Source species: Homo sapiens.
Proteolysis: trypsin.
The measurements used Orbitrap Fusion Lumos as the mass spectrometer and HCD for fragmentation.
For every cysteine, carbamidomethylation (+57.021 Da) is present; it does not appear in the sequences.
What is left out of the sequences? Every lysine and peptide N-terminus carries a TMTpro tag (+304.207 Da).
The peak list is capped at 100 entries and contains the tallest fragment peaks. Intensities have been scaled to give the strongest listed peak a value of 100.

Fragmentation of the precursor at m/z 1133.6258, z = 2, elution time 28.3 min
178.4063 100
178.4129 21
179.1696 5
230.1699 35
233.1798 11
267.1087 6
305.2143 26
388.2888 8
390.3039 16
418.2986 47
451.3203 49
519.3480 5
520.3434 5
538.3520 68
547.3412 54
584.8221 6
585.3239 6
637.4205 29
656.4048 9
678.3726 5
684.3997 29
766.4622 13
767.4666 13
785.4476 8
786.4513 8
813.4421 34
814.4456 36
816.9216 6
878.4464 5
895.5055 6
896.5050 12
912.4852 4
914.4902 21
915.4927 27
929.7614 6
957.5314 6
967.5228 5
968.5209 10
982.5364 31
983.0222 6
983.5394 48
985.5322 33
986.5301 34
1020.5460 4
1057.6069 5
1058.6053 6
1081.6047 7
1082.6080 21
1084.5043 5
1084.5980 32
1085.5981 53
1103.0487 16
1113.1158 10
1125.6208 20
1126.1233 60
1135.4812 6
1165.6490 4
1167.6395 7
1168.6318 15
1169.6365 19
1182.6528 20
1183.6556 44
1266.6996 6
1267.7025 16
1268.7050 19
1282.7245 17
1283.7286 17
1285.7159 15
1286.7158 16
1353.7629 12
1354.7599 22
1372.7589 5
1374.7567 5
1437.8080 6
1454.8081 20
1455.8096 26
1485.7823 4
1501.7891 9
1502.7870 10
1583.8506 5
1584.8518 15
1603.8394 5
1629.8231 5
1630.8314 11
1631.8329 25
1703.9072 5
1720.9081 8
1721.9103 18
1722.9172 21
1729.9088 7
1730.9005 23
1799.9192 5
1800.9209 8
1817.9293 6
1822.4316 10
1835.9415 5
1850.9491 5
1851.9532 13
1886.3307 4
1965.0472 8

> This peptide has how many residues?
It contains 15 residues.

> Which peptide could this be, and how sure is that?
LEHETAVTVSEEVSK 99%

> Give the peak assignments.
ion	m/z
cleaved tag	305.2143
a1	390.3039
b1	418.2986
y1	451.3203
a2	519.3480
y2-H2O	520.3434
y2	538.3520
b2	547.3412
y3	637.4205
a3	656.4048
b3	684.3997
y4	766.4622
a4	785.4476
b4	813.4421
b4 isotope	814.4456
y5	895.5055
b5	914.4902
a6	957.5314
b6-H2O	967.5228
y6	982.5364
b6	985.5322
b6 isotope	986.5301
y7	1081.6047
b7	1084.5980
b8-H2O	1167.6395
y8	1182.6528
b9-H2O	1266.6996
b12	1629.8231

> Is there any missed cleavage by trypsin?
None were missed.

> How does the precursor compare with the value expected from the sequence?
The theoretical value, m/z 1133.6247, yields a relative error of +0.9 ppm.

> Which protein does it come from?
A-kinase anchor protein 12 (AKAP12, Q02952), residues 1358 to 1372.

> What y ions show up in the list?
y1, y2, y3, y4, y5, y6, y7 and y8.